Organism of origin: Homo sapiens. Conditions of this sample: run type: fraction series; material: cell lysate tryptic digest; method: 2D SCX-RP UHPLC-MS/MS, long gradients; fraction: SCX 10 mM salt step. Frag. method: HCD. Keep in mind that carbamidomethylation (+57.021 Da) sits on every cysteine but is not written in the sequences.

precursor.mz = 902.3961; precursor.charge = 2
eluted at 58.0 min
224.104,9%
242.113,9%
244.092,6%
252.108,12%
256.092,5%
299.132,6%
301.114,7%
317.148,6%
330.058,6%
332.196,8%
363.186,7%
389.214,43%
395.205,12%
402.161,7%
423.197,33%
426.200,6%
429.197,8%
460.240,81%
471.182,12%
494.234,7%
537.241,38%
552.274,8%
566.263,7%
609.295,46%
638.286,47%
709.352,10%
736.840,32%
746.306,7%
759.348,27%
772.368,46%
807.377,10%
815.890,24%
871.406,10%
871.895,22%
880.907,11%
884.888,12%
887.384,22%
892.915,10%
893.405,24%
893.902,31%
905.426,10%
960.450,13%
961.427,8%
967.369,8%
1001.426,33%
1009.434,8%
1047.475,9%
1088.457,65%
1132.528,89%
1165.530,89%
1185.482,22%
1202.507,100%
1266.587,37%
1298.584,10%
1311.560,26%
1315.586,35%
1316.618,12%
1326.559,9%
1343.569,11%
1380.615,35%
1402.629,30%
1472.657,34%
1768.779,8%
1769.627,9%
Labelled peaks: [(244.092, "b3"), (301.114, "b4"), (332.196, "y3"), (389.214, "y4"), (402.161, "b5"), (471.182, "b6-H2O"), (552.274, "y5"), (609.295, "y6"), (772.368, "y7"), (807.377, "y16-H2O^2+"), (887.384, "y8"), (893.405, "prec-H2O^2+"), (893.902, "prec-H2O^2+ isotope"), (1001.426, "y9"), (1088.457, "y10"), (1185.482, "y11-NH3"), (1202.507, "y11"), (1298.584, "y12-NH3"), (1315.586, "y12"), (1402.629, "y13")]
Best match: GDAGTSLNSNDYGYGGQK, 0.99
Formula: C74H110N22O31
Intensity explained: 39%
Source protein: Far upstream element-binding protein 1 (FUBP1, Q96AE4)
Position in protein: 47-64
Observed mass: 1802.778 Da
Residues whose order the peaks leave open: G1-A3, G16-K18